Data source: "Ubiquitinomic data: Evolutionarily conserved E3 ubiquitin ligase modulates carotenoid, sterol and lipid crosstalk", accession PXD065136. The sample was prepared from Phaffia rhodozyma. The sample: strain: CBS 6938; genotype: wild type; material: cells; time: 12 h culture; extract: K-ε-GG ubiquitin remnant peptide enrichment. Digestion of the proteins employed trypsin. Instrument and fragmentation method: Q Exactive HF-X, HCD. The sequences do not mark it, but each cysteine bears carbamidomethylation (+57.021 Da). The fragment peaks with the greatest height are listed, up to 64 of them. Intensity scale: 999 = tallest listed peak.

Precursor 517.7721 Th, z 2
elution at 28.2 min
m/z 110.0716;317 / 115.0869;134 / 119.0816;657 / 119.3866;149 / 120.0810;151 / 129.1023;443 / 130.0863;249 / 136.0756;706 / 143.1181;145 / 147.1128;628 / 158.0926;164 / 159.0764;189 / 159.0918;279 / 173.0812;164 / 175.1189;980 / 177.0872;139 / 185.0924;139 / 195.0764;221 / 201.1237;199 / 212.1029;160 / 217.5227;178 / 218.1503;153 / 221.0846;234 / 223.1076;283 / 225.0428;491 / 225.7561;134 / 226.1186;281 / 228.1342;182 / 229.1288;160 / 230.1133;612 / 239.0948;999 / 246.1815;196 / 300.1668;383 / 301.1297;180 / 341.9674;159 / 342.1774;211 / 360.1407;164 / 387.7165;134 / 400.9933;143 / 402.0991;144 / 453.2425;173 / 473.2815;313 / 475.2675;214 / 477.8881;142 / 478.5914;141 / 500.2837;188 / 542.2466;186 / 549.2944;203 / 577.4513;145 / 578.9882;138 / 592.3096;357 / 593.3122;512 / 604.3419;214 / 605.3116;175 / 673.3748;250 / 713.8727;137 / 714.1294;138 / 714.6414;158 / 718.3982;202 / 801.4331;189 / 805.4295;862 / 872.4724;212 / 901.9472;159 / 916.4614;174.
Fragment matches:
  129.10 y1-H2O
  130.09 y1-NH3
  147.11 y1
  212.10 b2-H2O
  230.11 b2
  246.18 y2
  605.31 y5
  718.40 y6
  805.43 y7
  916.46 y8-NH3
Top candidate: TQSLTEEVK
Confidence: near certain, 98%
Other candidates: none
Modifications: none
Molecular formula: C43H75N11O18
Error: +0.5 ppm
Share of listed intensity explained: 21%
From protein: Nonsense-mediated mRNA decay 2 protein (A0A0F7SMI2)
Position in protein: 241-249
Species: Phaffia rhodozyma